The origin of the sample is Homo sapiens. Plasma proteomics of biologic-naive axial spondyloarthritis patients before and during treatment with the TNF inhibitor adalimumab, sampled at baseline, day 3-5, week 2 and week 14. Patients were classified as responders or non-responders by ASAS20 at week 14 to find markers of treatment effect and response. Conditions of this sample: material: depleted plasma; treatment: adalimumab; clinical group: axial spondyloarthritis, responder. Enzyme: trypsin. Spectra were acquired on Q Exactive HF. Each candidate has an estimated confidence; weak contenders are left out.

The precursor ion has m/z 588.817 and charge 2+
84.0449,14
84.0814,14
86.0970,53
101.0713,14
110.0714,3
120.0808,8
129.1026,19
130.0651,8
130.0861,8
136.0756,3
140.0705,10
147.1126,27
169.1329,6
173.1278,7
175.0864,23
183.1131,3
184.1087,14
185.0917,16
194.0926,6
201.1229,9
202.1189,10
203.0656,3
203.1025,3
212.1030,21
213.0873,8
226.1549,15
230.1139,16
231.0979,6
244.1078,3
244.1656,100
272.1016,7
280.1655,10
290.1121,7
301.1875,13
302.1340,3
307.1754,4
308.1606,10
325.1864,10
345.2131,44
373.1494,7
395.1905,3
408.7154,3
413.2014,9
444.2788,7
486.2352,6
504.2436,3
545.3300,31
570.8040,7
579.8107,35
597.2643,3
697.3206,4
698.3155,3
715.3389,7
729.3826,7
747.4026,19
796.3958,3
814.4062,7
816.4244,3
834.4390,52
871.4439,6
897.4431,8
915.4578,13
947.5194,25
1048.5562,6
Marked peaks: 147.1126 y1 +K | 244.1656 y2 +P | 345.2131 y3 +T | 444.2788 y4 +V | 545.3300 y5 +T | 747.4026 y6 +W(+15.99) | 834.4390 y7 +S | 947.5194 y8 +L | 230.1139 b2 +QT | 129.1026 y1-H2O | 130.0861 y1-NH3 | 226.1549 y2-H2O | 816.4244 y7-H2O | 408.7154 y7-H2O²⁺ | 212.1030 b2-H2O | 213.0873 b2-NH3 | 325.1864 b3-H2O | 413.2014 b4-NH3 | 715.3389 b6-H2O | 814.4062 b7-H2O | 915.4578 b8-H2O | 101.0713 a1 | 202.1189 a2 | 579.8107 precursor-H2O²⁺ | 173.1278 int LS-CO | 183.1131 int LS-H2O | 201.1229 int LS | 272.1016 int SW(+15.99)-H2O | 290.1121 int SW(+15.99) | 504.2436 int TLSW(+15.99) | 84.0449 Q-NH3 immonium | 84.0814 K-NH3 immonium | 86.0970 L/I immonium
Candidates, best first:
  QTLSW(+15.99)TVTPK [fairly confident]
Modified residues: oxidation on W5
Calculated monoisotopic mass: 1175.6186 Da
Share of listed intensity explained: 74%
Protein: Pregnancy zone protein (PZP, P20742)
Species: Homo sapiens
Observed mass: 1175.619 Da
Residues the ladder does not order: Q1-T2